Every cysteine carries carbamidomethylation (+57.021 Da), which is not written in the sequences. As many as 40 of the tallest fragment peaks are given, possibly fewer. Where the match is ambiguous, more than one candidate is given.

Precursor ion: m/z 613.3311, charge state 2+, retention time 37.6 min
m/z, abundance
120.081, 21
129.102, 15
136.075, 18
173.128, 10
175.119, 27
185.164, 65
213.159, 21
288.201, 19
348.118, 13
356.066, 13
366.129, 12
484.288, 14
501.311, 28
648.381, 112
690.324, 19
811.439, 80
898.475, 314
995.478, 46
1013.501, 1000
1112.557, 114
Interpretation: LVDSYFNIVR
P(correct): 99%
Mods: none; Elemental formula: C57H88N14O16; Calculated monoisotopic mass: 1224.6503 Da; Mass error: -2.1 ppm; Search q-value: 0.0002; Source protein: GED domain-containing protein (PPAR00522_LOCUS9853, A0A7S0V404); Position in protein: 315-324; Order not shown by the fragments: N7-V9
Assigned peaks:
| m/z | ion |
|---|---|
| 1013.501 | y8 |
| 898.475 | y7 |
| 1112.557 | y9 |
| 648.381 | y5 |
| 811.439 | y6 |
| 185.164 | a2 |
| 501.311 | y4 |
| 175.119 | y1 |
| 213.159 | b2 |
| 120.081 | imm. F |
| 136.075 | imm. Y |
| 484.288 | y4-17 |
| 348.118 | internal DSY-18 |
| 366.129 | internal DSY |

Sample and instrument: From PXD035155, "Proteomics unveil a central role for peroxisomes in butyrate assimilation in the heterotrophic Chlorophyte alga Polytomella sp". The sample comes from Polytomella sp. SAG 198.80. The sample: strain: SAG 198.80; material: cells; medium: HBP medium with butyrate (1 gC/L); time: exponential growth phase. Protein cleavage by trypsin. Note that the instrument was Q Exactive HF.